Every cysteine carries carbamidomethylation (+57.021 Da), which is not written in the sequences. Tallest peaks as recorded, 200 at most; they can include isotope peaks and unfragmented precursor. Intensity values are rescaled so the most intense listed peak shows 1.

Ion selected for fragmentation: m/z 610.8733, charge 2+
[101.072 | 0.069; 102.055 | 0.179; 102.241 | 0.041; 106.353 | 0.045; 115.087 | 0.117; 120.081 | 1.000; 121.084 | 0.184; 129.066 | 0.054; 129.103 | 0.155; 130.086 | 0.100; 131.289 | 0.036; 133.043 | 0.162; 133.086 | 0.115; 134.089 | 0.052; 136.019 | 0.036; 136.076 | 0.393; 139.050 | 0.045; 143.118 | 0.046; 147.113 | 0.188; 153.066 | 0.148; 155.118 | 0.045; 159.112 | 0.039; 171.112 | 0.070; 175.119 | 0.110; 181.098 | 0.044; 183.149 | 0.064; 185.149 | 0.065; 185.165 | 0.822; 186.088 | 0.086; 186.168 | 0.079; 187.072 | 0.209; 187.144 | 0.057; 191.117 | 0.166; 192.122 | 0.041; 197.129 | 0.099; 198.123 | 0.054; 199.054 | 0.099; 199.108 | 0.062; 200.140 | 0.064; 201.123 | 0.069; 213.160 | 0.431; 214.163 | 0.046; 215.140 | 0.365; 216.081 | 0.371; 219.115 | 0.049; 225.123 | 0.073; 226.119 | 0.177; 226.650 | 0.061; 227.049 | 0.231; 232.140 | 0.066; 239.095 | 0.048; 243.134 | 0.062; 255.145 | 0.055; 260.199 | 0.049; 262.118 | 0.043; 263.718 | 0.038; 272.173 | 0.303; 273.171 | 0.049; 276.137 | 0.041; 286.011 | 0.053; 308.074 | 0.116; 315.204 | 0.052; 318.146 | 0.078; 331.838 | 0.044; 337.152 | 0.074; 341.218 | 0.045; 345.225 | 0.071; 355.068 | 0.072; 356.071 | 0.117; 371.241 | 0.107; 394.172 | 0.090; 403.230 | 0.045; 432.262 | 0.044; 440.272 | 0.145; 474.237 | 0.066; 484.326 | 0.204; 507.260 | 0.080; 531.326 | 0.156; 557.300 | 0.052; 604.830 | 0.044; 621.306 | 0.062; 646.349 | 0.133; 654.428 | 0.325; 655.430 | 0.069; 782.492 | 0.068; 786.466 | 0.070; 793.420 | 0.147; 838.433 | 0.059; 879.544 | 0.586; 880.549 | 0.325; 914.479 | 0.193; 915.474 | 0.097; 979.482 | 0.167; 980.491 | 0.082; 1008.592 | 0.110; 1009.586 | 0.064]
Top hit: VIEPQGLLVPR
ID confidence: confident, 99%
Mods: none; Formula: C56H97N15O15; Bonds covered: 8 of 10; Precursor neutral mass: 1219.732 Da; Order not fixed by the main ion series: V1-I2, G6-L7
Marked peaks: 101.072 imm Q, 102.055 imm E, 175.119 y1, 185.165 a2, 186.168 a2 M+1, 213.160 b2, 214.163 b2 M+1, 255.145 y2-17, 272.173 y2, 273.171 y2 M+1, 371.241 y3, 440.272 y8^2+, 484.326 y4, 654.428 y6, 655.430 y6 M+1, 782.492 y7, 879.544 y8, 880.549 y8 M+1, 1008.592 y9, 1009.586 y9 M+1

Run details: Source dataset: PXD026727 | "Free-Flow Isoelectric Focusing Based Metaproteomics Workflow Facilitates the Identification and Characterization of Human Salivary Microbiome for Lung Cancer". Cleavage enzyme: trypsin. Acquisition details: instrument Q Exactive Plus, fragmentation HCD.